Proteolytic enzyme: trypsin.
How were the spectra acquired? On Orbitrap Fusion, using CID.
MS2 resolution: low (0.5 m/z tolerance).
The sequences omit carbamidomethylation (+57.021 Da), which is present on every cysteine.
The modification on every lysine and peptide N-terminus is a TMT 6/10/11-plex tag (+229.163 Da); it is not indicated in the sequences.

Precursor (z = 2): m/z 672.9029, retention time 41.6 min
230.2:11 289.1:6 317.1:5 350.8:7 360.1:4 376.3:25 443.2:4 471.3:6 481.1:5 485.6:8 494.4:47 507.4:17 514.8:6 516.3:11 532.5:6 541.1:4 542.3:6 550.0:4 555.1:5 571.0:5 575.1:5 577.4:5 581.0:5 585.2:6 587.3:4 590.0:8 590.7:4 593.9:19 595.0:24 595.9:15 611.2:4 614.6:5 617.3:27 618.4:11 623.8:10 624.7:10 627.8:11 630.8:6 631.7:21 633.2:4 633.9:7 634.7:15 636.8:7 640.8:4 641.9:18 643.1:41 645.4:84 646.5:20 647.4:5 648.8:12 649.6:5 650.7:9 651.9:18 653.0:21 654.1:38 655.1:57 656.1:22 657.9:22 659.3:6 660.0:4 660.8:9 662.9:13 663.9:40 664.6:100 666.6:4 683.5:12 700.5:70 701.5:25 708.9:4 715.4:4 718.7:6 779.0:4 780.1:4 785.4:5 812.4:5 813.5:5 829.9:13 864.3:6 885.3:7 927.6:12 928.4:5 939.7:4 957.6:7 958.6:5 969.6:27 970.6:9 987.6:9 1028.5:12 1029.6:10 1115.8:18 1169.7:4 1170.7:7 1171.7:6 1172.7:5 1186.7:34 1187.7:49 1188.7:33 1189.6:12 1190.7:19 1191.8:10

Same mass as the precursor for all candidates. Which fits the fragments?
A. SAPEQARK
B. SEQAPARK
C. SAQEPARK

SAQEPARK, option C.

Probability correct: 98%
Interpreted peaks: 645.4: b(4), 700.5: y(4), 663.9: precursor-H2O²⁺, 969.6: b(7), 376.3: y(1), 701.5: y(4) iso1, 646.5: b(4) iso1, 683.5: y(4)-NH3, 1028.5: y(7), 516.3: b(3), 1029.6: y(7) iso1, 970.6: b(7) iso1, 957.6: y(6), 289.1: a(1), 532.5: y(2), 939.7: y(6)-H2O